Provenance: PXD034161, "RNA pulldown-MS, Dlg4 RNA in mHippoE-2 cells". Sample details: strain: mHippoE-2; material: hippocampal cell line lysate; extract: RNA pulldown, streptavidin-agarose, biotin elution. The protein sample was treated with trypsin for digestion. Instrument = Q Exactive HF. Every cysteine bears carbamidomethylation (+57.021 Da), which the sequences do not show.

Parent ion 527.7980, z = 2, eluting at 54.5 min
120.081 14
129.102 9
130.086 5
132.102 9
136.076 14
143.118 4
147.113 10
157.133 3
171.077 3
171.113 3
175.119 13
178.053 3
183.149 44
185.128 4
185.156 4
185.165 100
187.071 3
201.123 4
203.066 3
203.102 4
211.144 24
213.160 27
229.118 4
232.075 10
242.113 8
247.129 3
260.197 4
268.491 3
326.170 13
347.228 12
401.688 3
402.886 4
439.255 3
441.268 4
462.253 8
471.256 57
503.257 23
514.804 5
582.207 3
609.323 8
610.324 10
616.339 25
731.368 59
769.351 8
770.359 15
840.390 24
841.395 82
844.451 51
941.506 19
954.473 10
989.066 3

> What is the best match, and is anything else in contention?
1. LPLDLAQER (0.99)

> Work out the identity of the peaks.
157.133 internal-LA-CO, 175.119 y1, 183.149 a2, 185.128 internal-LA, 201.123 internal-LD-CO, 211.144 b2, 229.118 internal-LD, 326.170 internal-PLD, 439.255 b4, 462.253 y8-H2O²⁺, 471.256 y8²⁺, 503.257 y4, 616.339 y5, 731.368 y6, 844.451 y7, 941.506 y8
Further peaks fit a co-eluting peptide: VIACFDSLK, 2+, precursor 526.77. Ions: 147.113 y1, 213.160 b2, 260.197 y2, 347.228 y3, 609.323 y5, 769.351 y6, 840.390 y7